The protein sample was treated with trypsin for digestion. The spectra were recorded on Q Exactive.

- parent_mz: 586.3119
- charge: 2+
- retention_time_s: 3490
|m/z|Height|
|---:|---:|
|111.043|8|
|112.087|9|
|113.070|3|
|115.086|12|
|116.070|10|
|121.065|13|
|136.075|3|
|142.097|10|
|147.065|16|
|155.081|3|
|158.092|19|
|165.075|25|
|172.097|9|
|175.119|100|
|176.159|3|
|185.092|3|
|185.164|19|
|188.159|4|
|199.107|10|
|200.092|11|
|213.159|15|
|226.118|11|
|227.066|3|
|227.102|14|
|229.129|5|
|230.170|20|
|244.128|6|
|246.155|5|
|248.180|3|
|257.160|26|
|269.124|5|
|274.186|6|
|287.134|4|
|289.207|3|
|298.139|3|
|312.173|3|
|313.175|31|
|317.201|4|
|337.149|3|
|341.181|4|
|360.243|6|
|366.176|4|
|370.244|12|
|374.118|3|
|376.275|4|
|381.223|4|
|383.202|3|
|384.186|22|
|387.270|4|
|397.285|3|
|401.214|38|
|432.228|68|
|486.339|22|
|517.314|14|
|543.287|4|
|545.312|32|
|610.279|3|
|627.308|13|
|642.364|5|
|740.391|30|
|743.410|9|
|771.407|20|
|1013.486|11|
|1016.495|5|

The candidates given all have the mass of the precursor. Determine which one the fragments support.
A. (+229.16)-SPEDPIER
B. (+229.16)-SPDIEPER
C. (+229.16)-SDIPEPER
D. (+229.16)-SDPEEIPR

Answer: C

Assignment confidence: 0.99
Peak annotations: 175.119 (y1); 401.214 (y3); 627.308 (y5); 740.391 (y6); 317.201 (b1); 432.228 (b2); 545.312 (b3); 642.364 (b4); 771.407 (b5); 158.092 (y1-NH3); 287.134 (y2-NH3); 383.202 (y3-H2O); 384.186 (y3-NH3); 610.279 (y5-NH3); 289.207 (a1); 517.314 (a3); 743.410 (a5); 199.107 (int PE-CO); 227.102 (int PE); 112.087 (imm. R-NH3); 230.170 (whole tag)